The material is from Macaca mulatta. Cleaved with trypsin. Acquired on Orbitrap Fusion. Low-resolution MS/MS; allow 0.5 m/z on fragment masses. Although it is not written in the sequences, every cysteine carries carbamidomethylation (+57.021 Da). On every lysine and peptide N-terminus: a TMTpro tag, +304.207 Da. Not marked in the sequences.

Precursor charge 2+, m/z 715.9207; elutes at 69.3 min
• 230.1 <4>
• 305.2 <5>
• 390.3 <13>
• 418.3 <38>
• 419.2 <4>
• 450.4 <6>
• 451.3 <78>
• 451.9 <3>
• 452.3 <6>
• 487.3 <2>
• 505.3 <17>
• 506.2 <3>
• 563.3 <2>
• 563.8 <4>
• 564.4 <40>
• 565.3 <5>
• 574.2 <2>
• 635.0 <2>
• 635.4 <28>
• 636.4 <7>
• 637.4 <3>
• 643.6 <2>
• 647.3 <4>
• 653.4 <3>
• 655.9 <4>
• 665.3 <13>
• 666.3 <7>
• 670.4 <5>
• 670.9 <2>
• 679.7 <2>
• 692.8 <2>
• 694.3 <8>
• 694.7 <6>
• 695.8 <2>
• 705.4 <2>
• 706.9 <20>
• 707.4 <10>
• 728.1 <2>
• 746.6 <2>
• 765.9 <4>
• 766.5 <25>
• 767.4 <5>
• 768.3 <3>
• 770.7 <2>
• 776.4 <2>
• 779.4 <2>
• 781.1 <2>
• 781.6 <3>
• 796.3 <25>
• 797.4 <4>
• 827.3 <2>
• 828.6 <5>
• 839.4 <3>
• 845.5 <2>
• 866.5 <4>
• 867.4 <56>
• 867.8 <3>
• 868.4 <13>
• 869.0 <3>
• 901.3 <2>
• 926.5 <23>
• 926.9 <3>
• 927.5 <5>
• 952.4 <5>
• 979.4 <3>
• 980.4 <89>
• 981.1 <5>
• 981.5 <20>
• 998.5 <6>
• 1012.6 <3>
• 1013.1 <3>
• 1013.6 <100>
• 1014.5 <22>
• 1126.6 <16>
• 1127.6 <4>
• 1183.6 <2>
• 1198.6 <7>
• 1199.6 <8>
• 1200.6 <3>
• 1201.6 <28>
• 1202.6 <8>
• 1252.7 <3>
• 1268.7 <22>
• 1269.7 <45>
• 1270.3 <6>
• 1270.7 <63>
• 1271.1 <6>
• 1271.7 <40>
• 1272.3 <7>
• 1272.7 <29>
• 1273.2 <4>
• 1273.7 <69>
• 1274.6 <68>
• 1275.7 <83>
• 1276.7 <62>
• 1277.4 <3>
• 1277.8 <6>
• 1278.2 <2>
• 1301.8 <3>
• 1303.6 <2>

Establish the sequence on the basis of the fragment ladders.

The precursor m/z of 715.9207 at charge 2+ translates to a neutral mass of 1429.827 Da.

y series from the C-terminal end, starting value H2O + H+ (19.018):
y1 451.3: +432.3 = K(+304.21)
y2 564.4: +113.1 = L/I
y3 635.4: +71.0 = A
y4 766.5: +131.1 = M
y5 926.5: +160.0 = C(+57.02)
y6 1013.6: +87.1 = S
From the final y ion to the whole peptide (MH+): 417.2 = L/I with the terminal +304.21

Stepping through the b ions from the N-terminus, beginning from a proton (1.007):
b1 418.3: +417.3 = L/I with the terminal +304.21
b2 505.3: +87.0 = S
b3 665.3: +160.0 = C(+57.02)
b4 796.3: +131.0 = M
b5 867.4: +71.1 = A
b6 980.4: +113.0 = L/I
Subtract the last b ion from the whole peptide (MH+, less water): 432.4 = K(+304.21)

Record: peptide LSCMAIK, matched; mass 1429.828 Da, calculated. Caveat: nothing in these steps tells L from I.

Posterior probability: 99%
Ion assignments: 390.3 (a1), 418.3 (b1), 419.2 (b1 13C), 451.3 (y1), 487.3 (b2-H2O), 505.3 (b2), 506.2 (b2 13C), 564.4 (y2), 565.3 (y2 13C), 635.4 (y3), 636.4 (y3 13C), 647.3 (b3-H2O), 665.3 (b3), 666.3 (b3 13C), 706.9 (prec-H2O++), 766.5 (y4), 767.4 (y4 13C), 796.3 (b4), 797.4 (b4 13C), 839.4 (a5), 867.4 (b5), 926.5 (y5), 980.4 (b6), 1013.6 (y6), 1014.5 (y6 13C)